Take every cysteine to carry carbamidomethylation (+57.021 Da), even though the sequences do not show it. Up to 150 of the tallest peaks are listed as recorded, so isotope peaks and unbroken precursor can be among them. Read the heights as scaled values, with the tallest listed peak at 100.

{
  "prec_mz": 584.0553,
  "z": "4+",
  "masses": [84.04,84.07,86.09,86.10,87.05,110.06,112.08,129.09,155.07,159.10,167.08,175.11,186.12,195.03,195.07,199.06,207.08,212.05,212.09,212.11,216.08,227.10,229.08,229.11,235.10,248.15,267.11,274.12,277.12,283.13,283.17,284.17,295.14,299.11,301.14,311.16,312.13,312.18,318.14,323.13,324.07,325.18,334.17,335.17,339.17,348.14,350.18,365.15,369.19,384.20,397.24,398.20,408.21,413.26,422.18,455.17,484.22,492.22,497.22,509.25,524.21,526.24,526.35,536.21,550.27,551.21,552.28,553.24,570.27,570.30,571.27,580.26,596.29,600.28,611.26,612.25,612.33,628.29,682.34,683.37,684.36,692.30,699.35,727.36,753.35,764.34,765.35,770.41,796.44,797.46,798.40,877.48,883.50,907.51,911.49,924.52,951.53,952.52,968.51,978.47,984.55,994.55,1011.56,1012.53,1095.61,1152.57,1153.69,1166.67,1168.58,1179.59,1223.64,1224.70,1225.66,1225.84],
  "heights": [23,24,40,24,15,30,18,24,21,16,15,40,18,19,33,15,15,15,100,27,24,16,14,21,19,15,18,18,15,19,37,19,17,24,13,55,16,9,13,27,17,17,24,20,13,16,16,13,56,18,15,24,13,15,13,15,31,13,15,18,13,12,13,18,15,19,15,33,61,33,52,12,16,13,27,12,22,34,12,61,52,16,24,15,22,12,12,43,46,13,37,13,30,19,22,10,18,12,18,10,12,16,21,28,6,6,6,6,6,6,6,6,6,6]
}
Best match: NNENRVALTPGGVSQLISNGHR 0.90
PTMs: none; Formula: C96H161N35O33; Mass error: -3.2 ppm; Intensity explained: 19%; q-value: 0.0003; From protein: Alanine dehydrogenase (ald, Q08352); Residues: 11-32; Measured neutral mass: 2332.192 Da
What each peak is:
312.18 y2
570.27 y5
683.37 y6
796.44 y7
924.52 y8
1011.56 y9
628.29 b5
727.36 b6
798.40 b7
911.49 b8
1012.53 b9
1223.64 b12
552.28 y5-H2O
553.24 y5-NH3
611.26 b5-NH3
86.10 Imm-L/I

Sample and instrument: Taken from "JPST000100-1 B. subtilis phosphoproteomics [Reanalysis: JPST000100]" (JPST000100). The sample was sourced from Bacillus subtilis. Conditions of this sample: extract: phosphopeptide enrichment. enzyme=trypsin. Acquisition was done on TripleTOF 5600.